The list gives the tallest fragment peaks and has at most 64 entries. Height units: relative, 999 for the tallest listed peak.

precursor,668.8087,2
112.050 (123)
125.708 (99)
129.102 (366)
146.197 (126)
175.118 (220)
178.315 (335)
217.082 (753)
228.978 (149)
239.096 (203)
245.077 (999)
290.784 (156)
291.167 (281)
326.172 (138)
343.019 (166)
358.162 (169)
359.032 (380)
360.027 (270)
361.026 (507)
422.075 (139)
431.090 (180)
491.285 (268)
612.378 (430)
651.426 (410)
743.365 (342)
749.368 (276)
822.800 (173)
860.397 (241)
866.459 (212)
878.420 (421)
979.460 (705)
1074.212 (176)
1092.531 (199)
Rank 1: DELTEEESLSGK
Match confidence: confident
Alternatives: nothing close
Chemical formula: C54H89N13O26
Calculated mass: 1335.6042 Da
Precursor mass error: -1.0 ppm
Share of listed intensity explained: 47%
Bonds covered: 6 of 11
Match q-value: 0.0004
Order not fixed by the main ion series: D1-E2, S8-L9, S10-K12
Labelled peaks: y1-H2O 129.10, a2 217.08, b2 245.08, y3 291.17, b3 358.16, y5 491.29, y7 749.37, y8-H2O 860.40, y8 878.42, y9 979.46

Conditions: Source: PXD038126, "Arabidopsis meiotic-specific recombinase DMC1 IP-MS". Taxonomy: Arabidopsis thaliana. Recorded for this sample: treatment: anti-FLAG immunoprecipitation. The digesting enzyme was trypsin. The instrument in this experiment was Orbitrap Fusion Lumos; ions were fragmented by HCD.